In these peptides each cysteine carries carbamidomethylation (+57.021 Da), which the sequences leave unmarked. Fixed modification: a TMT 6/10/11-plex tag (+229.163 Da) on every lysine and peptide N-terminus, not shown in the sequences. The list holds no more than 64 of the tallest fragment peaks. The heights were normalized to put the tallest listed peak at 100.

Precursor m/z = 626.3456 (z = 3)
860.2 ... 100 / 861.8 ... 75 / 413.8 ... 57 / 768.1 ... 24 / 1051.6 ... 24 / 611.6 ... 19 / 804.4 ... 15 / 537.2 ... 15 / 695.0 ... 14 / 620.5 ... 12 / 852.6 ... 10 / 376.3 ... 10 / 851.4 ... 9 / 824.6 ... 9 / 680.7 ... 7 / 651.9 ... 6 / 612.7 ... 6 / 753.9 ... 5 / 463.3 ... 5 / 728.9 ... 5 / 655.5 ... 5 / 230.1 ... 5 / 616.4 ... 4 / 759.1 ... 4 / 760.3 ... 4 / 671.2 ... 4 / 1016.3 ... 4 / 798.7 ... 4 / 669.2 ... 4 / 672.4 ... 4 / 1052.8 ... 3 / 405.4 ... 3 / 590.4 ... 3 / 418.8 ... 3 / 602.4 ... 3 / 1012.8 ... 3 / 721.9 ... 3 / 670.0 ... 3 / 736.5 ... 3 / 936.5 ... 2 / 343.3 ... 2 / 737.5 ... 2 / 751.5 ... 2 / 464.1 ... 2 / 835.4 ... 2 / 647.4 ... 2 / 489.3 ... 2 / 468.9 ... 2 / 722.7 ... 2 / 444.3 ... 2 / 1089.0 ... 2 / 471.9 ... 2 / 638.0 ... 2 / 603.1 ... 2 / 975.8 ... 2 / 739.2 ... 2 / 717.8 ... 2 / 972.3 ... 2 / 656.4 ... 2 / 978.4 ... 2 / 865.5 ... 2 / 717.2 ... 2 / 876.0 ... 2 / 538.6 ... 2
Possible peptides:
1. LTMFLTDSNNIK with a sodium ion in place of a proton (+21.982 Da) (unlocalised)	40%
2. another sequence or form	60%
Measured neutral mass: 1876.015 Da
Identified fragments:
860.2 ... 100 <n/a> / 861.8 ... 75 <n/a> / 413.8 ... 57 <n/a> / 768.1 ... 24 <y11++> / 1051.6 ... 24 <n/a> / 611.6 ... 19 <n/a> / 804.4 ... 15 <y5+> / 537.2 ... 15 <b7++> / 695.0 ... 14 <b10++> / 620.5 ... 12 <precursor-H2O+++> / 852.6 ... 10 <n/a> / 376.3 ... 10 <y1+> / 851.4 ... 9 <n/a> / 824.6 ... 9 <n/a> / 680.7 ... 7 <n/a> / 651.9 ... 6 <y9++> / 612.7 ... 6 <n/a> / 753.9 ... 5 <n/a> / 463.3 ... 5 <n/a> / 728.9 ... 5 <n/a> / 655.5 ... 5 <n/a> / 230.1 ... 5 <n/a> / 616.4 ... 4 <n/a> / 759.1 ... 4 <n/a> / 760.3 ... 4 <n/a> / 671.2 ... 4 <n/a> / 1016.3 ... 4 <n/a> / 798.7 ... 4 <n/a> / 669.2 ... 4 <n/a> / 672.4 ... 4 <n/a> / 1052.8 ... 3 <n/a> / 405.4 ... 3 <n/a> / 590.4 ... 3 <n/a> / 418.8 ... 3 <n/a> / 602.4 ... 3 <n/a> / 1012.8 ... 3 <n/a> / 721.9 ... 3 <n/a> / 670.0 ... 3 <n/a> / 736.5 ... 3 <n/a> / 936.5 ... 2 <b6+> / 343.3 ... 2 <b1+> / 737.5 ... 2 <n/a> / 751.5 ... 2 <b11++> / 464.1 ... 2 <n/a> / 835.4 ... 2 <b5+> / 647.4 ... 2 <n/a> / 489.3 ... 2 <y2+> / 468.9 ... 2 <b6++> / 722.7 ... 2 <n/a> / 444.3 ... 2 <b2+> / 1089.0 ... 2 <n/a> / 471.9 ... 2 <n/a> / 638.0 ... 2 <b9++> / 603.1 ... 2 <n/a> / 975.8 ... 2 <n/a> / 739.2 ... 2 <n/a> / 717.8 ... 2 <n/a> / 972.3 ... 2 <n/a> / 656.4 ... 2 <n/a> / 978.4 ... 2 <n/a> / 865.5 ... 2 <n/a> / 717.2 ... 2 <n/a> / 876.0 ... 2 <n/a> / 538.6 ... 2 <n/a>

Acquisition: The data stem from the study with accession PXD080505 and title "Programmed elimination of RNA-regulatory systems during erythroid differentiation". Species in the dataset: Homo sapiens and Mus musculus. Conditions of this sample: material: sorted blood reticulocytes; method: TMT multiplexed, SPS-MS3 with FAIMS; fraction: BPRP fraction 09. The proteins had been digested by trypsin. Frag. method: CID. The fragment scans are low resolution (about ±0.5 m/z).